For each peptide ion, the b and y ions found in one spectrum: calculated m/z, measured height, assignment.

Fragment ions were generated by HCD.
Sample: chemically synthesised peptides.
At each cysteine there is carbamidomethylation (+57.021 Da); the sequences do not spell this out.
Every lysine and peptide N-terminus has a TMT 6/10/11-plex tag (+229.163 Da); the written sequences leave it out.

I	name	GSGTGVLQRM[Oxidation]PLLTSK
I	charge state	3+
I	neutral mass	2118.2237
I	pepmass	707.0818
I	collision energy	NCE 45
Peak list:
287.192 = 180 = b1+ / 374.224 = 130 = b2+
376.276 = 860 = y1+ / 431.245 = 110 = b3+
463.308 = 420 = y2+ / 532.293 = 150 = b4+
543.317 = 230 = b9++ / 564.355 = 550 = y3+
589.314 = 780 = b5+ / 677.440 = 280 = y4+
688.383 = 1000 = b6+ / 801.467 = 440 = b7+
887.576 = 300 = y6+ / 929.525 = 290 = b8+
1743.963 = 90 = b15+
//

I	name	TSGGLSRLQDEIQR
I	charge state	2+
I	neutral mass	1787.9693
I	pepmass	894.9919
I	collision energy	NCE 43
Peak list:
175.119 = 1000 = y1+ / 303.178 = 120 = y2+
331.218 = 270 = b1+ / 416.262 = 320 = y3+
418.250 = 140 = b2+ / 444.759 = 90 = b7++
475.271 = 80 = b3+ / 532.293 = 280 = b4+
545.304 = 850 = y4+ / 622.843 = 380 = b10++
645.377 = 370 = b5+ / 660.331 = 100 = y5+
687.365 = 180 = b11++ / 732.409 = 140 = b6+
743.907 = 60 = b12++ / 807.936 = 50 = b13++
901.474 = 130 = y7+ / 1244.680 = 190 = b10+
1614.865 = 60 = b13+
//

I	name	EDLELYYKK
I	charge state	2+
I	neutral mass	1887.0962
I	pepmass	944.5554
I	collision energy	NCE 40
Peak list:
359.213 = 290 = b1+ / 376.276 = 760 = y1+
474.240 = 1000 = b2+ / 587.324 = 200 = b3+
716.366 = 740 = b4+ / 733.534 = 320 = y2+
765.453 = 90 = y8++ / 829.450 = 340 = b5+
896.597 = 260 = y3+ / 992.514 = 310 = b6+
1059.660 = 260 = y4+ / 1155.577 = 130 = b7+
1172.744 = 170 = y5+ / 1301.787 = 120 = y6+
1414.871 = 130 = y7+
//